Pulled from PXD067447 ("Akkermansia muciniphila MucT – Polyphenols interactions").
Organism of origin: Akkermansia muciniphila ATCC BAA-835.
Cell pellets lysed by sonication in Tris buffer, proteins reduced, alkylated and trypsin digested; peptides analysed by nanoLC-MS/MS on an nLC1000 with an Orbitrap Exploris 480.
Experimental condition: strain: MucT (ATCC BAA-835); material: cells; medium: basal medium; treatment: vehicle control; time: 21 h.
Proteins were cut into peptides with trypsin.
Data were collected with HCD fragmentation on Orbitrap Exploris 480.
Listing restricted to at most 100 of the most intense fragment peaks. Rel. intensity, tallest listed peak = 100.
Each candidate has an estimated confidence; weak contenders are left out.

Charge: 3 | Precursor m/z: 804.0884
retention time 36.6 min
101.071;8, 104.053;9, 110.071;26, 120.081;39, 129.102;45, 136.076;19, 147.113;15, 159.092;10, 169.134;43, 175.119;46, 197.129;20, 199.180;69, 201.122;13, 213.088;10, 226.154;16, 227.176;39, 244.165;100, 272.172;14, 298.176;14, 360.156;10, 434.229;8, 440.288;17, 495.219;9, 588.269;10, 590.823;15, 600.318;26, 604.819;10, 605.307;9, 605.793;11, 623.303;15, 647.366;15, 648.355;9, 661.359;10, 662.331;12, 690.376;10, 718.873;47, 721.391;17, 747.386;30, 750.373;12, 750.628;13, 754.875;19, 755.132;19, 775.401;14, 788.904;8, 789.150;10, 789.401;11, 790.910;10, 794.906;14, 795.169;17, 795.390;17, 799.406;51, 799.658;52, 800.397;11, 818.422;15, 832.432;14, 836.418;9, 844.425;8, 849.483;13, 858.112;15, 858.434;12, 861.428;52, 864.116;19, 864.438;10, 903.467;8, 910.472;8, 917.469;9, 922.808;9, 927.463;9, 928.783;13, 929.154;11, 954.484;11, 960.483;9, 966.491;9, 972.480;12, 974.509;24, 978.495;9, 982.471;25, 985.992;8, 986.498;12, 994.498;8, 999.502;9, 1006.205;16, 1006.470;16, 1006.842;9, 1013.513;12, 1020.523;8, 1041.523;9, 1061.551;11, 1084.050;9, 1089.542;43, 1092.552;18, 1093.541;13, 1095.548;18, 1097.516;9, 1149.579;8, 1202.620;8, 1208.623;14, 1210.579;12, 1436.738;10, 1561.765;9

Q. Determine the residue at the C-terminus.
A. It is lysine (K).

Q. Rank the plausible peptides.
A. IILDHEKPDFIDINFGCPVPK
Confidence in the match: 99%
Could also be: nothing close

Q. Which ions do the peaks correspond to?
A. 147.113 [y1], 244.165 [y2], 440.288 [y4], 600.318 [y6], 747.386 [y7], 861.428 [y8], 974.509 [y9], 1089.542 [y10], 1202.620 [y11], 1561.765 [y14], 978.495 [y17(2+)], 1092.552 [y19(2+)], 227.176 [b2], 721.391 [b6], 849.483 [b7], 1061.551 [b9], 1208.623 [b10], 604.819 [b10(2+)], 661.359 [b11(2+)], 1436.738 [b12], 718.873 [b12(2+)], 832.432 [b14(2+)], 985.992 [b17(2+)], 1084.050 [b19(2+)], 129.102 [y1-H2O], 226.154 [y2-H2O], 836.418 [y15-H2O(2+)], 199.180 [a2], 169.134 [internal-PV-CO], 197.129 [internal-PV], 213.088 [internal-PD], 360.156 [internal-PDF], 495.219 [internal-LDHE], 588.269 [internal-PDFID], 110.071 [imm. H], 120.081 [imm. F], 986.498 [b17(2+) 13C]